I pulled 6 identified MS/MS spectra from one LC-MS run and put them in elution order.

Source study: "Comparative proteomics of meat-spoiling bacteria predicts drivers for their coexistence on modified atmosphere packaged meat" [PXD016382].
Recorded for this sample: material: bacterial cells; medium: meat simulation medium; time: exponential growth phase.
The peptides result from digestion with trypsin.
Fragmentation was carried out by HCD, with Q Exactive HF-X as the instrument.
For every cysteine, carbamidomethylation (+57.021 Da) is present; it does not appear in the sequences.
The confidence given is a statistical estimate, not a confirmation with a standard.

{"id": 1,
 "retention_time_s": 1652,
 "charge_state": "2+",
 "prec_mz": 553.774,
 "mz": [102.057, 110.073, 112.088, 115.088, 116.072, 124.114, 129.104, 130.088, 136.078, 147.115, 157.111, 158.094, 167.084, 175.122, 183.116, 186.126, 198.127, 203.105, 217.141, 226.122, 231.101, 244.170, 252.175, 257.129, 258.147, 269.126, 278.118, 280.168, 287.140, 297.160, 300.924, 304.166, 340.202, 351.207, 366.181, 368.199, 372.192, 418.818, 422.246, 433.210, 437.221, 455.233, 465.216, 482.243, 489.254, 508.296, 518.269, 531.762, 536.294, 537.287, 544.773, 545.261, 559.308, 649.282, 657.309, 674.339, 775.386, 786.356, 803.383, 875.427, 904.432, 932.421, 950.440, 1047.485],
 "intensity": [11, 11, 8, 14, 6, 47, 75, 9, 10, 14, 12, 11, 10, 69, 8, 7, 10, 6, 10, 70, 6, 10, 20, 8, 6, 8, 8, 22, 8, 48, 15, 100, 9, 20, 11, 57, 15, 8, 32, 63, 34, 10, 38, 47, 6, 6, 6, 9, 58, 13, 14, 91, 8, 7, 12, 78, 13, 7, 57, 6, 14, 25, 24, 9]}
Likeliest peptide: RGLMTDEER
Confidence: confident
Ion assignments: 304.166 (y2), 545.261 (prec-NH3^2), 674.339 (b6), 175.122 (y1), 433.210 (y3), 803.383 (b7), 932.421 (b8), 950.440 (y8), 904.432 (a8), 544.773 (prec-H2O^2), 775.386 (a7), 157.111 (y1-H2O), 657.309 (b6-NH3), 158.094 (y1-NH3), 102.057 (imm. E), 287.140 (y2-NH3), 112.088 (imm. R-NH3), 559.308 (b5), 786.356 (b7-NH3), 649.282 (y5)

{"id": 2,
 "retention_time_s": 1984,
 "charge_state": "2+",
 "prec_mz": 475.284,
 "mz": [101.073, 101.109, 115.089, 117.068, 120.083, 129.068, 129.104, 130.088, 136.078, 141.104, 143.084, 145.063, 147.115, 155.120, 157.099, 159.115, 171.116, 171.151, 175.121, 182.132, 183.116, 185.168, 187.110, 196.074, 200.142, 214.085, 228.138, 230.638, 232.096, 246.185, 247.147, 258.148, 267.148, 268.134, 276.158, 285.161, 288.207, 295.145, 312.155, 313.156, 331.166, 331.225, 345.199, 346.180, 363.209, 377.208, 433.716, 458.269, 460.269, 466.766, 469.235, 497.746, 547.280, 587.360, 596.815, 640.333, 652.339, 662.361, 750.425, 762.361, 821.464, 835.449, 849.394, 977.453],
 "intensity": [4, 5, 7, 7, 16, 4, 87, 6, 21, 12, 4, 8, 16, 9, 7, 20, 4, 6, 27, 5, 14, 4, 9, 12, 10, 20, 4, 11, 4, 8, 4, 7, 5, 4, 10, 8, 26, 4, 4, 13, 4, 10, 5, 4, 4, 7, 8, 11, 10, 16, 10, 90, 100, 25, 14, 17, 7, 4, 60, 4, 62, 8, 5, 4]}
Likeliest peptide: KAYLGEIR
Confidence: confident
Ion assignments: 821.464 (y7), 750.425 (y6), 175.121 (y1), 288.207 (y2), 587.360 (y5), 136.078 (imm. Y), 466.766 (prec-NH3^2), 183.116 (b2-NH3), 200.142 (b2), 101.109 (a1), 182.132 (b2-H2O), 345.199 (b3-H2O), 662.361 (b6), 363.209 (b3), 346.180 (b3-NH3)

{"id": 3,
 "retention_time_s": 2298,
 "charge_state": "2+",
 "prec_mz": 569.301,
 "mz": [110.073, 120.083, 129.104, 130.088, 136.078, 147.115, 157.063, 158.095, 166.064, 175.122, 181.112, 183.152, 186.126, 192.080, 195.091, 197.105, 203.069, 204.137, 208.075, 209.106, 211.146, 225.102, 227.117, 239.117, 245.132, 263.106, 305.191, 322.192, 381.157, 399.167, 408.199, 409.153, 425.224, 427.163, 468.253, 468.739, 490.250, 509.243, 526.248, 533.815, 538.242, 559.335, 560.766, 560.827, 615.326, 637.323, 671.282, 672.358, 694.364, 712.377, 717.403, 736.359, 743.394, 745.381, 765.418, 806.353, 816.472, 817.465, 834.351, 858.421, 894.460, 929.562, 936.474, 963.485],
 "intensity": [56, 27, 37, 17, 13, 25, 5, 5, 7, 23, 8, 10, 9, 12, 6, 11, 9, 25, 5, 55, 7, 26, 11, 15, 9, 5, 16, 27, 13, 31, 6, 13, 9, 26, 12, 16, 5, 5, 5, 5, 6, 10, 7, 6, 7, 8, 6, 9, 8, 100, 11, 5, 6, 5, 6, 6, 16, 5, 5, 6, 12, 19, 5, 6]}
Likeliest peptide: SREQMLAFR
Confidence: fairly confident
Ion assignments: 120.083 (imm. F), 322.192 (y2), 175.122 (y1), 894.460 (y7), 227.117 (b2-NH3), 765.418 (y6), 963.485 (b8), 745.381 (b6), 158.095 (y1-NH3)
Probably mixed in: AHLVGTPAMIK, 2+, precursor 569.34. Ions: 147.115 (y1), 209.106 (b2), 559.335 (y5), 717.403 (y7), 816.472 (y8), 929.562 (y9)

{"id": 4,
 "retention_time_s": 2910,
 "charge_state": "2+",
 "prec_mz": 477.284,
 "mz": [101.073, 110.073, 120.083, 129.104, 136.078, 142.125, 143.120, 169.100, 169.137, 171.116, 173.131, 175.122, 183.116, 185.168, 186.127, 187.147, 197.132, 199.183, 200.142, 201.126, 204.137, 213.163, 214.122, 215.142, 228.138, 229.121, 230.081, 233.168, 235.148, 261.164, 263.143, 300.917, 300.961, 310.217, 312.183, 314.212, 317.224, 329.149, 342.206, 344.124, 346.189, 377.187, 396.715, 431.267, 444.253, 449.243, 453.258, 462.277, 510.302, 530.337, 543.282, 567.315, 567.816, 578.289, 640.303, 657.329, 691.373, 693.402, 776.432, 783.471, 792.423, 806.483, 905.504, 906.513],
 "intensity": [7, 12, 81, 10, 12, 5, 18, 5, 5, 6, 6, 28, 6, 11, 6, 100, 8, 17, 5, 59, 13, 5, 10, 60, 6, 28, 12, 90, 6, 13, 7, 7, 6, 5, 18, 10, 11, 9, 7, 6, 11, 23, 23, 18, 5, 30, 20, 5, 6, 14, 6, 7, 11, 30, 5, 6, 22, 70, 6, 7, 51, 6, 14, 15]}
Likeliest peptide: FIYVNLGK
Confidence: confident
Ion assignments: 233.168 (a2), 120.083 (imm. F), 693.402 (y6), 377.187 (internal YVN), 431.267 (y4), 530.337 (y5), 261.164 (b2), 204.137 (y2), 136.078 (imm. Y), 317.224 (y3), 129.104 (y1-H2O), 186.127 (y2-H2O), 806.483 (y7)

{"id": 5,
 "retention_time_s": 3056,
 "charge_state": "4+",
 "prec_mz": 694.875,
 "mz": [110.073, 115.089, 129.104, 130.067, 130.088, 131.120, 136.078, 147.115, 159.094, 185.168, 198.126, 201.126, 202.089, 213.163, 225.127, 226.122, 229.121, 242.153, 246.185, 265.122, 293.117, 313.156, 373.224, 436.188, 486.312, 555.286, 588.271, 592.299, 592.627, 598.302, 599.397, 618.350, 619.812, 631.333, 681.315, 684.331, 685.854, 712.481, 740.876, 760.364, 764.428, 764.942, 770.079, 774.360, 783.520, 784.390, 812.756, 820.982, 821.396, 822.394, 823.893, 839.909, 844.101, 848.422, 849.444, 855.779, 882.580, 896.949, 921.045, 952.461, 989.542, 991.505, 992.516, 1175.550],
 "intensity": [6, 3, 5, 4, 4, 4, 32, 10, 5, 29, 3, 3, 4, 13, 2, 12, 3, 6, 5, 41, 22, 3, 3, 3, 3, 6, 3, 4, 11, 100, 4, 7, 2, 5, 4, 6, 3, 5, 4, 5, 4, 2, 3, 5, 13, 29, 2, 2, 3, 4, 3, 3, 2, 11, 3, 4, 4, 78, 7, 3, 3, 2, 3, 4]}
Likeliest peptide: LVEGATNNSNTDHAGLYHVAILLPTR
Confidence: fairly confident
Ion assignments: 136.078 (imm. Y), 185.168 (a2), 213.163 (b2), 783.520 (y7), 110.073 (imm. H), 712.481 (y6), 599.397 (y5), 882.580 (y8), 373.224 (y3), 989.542 (y18^2), 486.312 (y4)

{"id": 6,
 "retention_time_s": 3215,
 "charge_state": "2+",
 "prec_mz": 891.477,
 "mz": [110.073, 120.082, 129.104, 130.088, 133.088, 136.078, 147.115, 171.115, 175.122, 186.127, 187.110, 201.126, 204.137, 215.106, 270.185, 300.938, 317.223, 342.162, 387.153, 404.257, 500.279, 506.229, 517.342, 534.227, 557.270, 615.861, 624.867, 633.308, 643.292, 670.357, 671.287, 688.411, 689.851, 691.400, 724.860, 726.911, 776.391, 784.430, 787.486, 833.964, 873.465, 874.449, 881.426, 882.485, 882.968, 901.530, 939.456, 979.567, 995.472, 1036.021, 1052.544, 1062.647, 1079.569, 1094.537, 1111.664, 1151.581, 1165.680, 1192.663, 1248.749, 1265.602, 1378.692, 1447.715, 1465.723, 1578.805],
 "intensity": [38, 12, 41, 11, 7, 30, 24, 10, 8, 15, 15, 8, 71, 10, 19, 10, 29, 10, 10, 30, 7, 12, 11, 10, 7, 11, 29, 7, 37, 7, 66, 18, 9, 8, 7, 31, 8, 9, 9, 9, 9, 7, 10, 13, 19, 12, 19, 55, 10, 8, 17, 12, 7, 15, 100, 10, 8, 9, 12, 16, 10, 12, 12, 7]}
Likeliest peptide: DVDGFHPINVGNLSIGK
Confidence: confident
Ion assignments: 1111.664 (y11), 204.137 (y2), 671.287 (b6), 129.104 (y1-H2O), 110.073 (imm. H), 643.292 (a6), 726.911 (y14^2), 404.257 (y4), 317.223 (y3), 624.867 (y12^2), 147.115 (y1), 882.968 (prec-NH3^2), 688.411 (y7), 1265.602 (b12), 187.110 (a2), 186.127 (y2-H2O), 1094.537 (b10), 901.530 (y9), 120.082 (imm. F), 1447.715 (b14-H2O), 1465.723 (b14), 506.229 (a5), 130.088 (y1-NH3), 615.861 (y12-H2O^2), 517.342 (y5), 387.153 (b4), 881.426 (b8), 534.227 (b5), 215.106 (b2), 1378.692 (b13), 342.162 (internal GFH), 171.115 (internal IG), 995.472 (b9), 689.851 (b13^2), 784.430 (y15^2), 833.964 (y16^2), 787.486 (y8), 201.126 (internal LS), 633.308 (b12^2), 1578.805 (b15), 724.860 (b14-NH3^2)